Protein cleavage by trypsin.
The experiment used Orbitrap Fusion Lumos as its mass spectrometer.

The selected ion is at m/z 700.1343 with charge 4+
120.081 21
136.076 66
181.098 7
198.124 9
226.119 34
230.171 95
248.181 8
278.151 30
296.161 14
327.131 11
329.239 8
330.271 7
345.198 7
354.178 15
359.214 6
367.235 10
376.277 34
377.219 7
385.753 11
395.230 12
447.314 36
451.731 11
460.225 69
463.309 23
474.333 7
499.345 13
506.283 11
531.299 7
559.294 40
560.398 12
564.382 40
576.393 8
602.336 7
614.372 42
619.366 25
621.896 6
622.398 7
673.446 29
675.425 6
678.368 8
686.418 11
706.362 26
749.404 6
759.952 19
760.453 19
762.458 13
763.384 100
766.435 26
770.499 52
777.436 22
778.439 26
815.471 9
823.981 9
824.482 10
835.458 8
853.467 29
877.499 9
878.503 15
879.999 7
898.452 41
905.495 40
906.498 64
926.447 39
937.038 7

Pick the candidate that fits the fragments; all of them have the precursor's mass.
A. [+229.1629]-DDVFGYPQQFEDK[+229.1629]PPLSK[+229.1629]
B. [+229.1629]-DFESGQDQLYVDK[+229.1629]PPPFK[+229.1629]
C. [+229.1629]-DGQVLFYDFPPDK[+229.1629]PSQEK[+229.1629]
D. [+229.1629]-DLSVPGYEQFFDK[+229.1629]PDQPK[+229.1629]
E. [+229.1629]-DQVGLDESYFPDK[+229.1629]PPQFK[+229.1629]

Chosen: A ([+229.1629]-DDVFGYPQQFEDK[+229.1629]PPLSK[+229.1629]).

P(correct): 99%
Fragment annotation: 376.277 (y(1)+) | 463.309 (y(2)+) | 576.393 (y(3)+) | 673.446 (y(4)+) | 770.499 (y(5)+) | 385.753 (y(5)++) | 564.382 (y(6)++) | 621.896 (y(7)++) | 686.418 (y(8)++) | 759.952 (y(9)++) | 823.981 (y(10)++) | 345.198 (b(1)+) | 460.225 (b(2)+) | 559.294 (b(3)+) | 706.362 (b(4)+) | 763.384 (b(5)+) | 926.447 (b(6)+) | 815.471 (y(10)-NH3++) | 531.299 (a(3)+) | 678.368 (a(4)+) | 898.452 (a(6)+) | 198.124 (int(PQ-CO)) | 226.119 (int(PQ)) | 354.178 (int(PQQ)) | 395.230 (int(PPLS)) | 602.336 (int(EDK[+229.1629])) | 749.404 (int(FEDK[+229.1629])) | 120.081 (imm(F)) | 136.076 (imm(Y)) | 230.171 (cleaved tag) | 622.398 (y(7)++ isotope) | 760.453 (y(9)++ isotope) | 824.482 (y(10)++ isotope)
Likely interfering peptide: [+229.1629]-EFLFSPNDSASDIAK[+229.1629] (3+), giving 447.314 (y(2)+) | 506.283 (b(2)+) | 560.398 (y(3)+) | 619.366 (b(3)+) | 675.425 (y(4)+) | 762.458 (y(5)+) | 766.435 (b(4)+) | 853.467 (b(5)+)